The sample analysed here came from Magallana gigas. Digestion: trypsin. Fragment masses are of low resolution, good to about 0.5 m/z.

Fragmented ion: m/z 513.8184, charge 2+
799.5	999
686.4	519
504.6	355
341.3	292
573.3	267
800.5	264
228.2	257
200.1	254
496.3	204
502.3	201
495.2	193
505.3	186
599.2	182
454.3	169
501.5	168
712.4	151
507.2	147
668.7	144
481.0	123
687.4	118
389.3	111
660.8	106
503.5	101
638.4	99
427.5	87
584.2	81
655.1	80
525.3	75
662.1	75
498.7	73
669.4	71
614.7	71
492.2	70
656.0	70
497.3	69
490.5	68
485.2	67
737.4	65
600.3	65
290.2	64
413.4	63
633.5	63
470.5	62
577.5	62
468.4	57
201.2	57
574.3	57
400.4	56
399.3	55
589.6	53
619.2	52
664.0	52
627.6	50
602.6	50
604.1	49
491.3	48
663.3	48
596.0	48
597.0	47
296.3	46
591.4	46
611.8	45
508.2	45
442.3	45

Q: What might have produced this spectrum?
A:
- NIIIALVDR - 0.99

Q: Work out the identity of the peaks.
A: 200.1 = a2; 228.2 = b2; 290.2 = y2; 341.3 = b3; 389.3 = y3; 454.3 = b4; 502.3 = y4; 504.6 = parent-H2O^2; 525.3 = b5; 573.3 = y5; 574.3 = y5+i; 638.4 = b6; 669.4 = y6-NH3; 686.4 = y6; 687.4 = y6+i; 737.4 = b7; 799.5 = y7; 800.5 = y7+i